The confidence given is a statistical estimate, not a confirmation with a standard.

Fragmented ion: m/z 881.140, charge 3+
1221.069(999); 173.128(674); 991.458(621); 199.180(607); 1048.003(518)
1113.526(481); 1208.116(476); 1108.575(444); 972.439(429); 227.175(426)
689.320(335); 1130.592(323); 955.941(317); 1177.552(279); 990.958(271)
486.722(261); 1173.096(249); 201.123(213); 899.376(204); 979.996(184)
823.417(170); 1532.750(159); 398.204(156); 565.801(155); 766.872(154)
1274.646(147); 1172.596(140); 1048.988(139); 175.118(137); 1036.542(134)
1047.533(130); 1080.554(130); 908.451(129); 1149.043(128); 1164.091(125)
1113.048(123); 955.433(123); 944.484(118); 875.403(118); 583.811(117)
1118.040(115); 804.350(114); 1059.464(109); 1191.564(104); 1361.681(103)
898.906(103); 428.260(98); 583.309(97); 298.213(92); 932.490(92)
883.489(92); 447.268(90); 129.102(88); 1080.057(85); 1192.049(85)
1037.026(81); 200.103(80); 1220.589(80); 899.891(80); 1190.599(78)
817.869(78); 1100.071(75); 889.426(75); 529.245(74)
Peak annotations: y1 175.118 | a2 199.180 | b2 227.175 | b3 298.213 | y4 447.268 | y10^2 565.801 | y15^2 766.872 | y16^2 823.417 | b9 883.489 | y8 932.490 | y18^2 944.484 | y19^2 979.996 | y20^2 1036.542 | y21^2 1080.057 | y21^2 M+1 1080.554 | y22^2 1108.575 | y10 1130.592 | y23-NH3^2 1164.091 | y23^2 1172.596 | y23^2 M+1 1173.096 | y24^2 1208.116 | y12 1274.646 | y13 1361.681 | y15 1532.750
Interpretation: ILAQGSLAEILGNSGSPTGEWLSGKR
Match confidence: firm, 99%
Lower-ranked matches: none
Molecular formula: C115H189N33O38; Monoisotopic mass: 2640.3871 Da; Backbone bonds with an ion: 16 of 25; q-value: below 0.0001; From protein: UvrABC system protein A (Amuc_1452, B2UL01); Location: 464-489; Neutral mass: 2640.398 Da; Residues whose order the peaks leave open: G12-N13, G15-S16, P17-T18, G19-L22, S23-K25

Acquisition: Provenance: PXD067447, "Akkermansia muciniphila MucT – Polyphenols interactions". Species: Akkermansia muciniphila ATCC BAA-835. Recorded for this sample: strain: MucT (ATCC BAA-835); material: cells; medium: basal medium; treatment: vehicle control; time: 21 h. The proteins were cleaved with trypsin. Instrument: Orbitrap Exploris 480, HCD.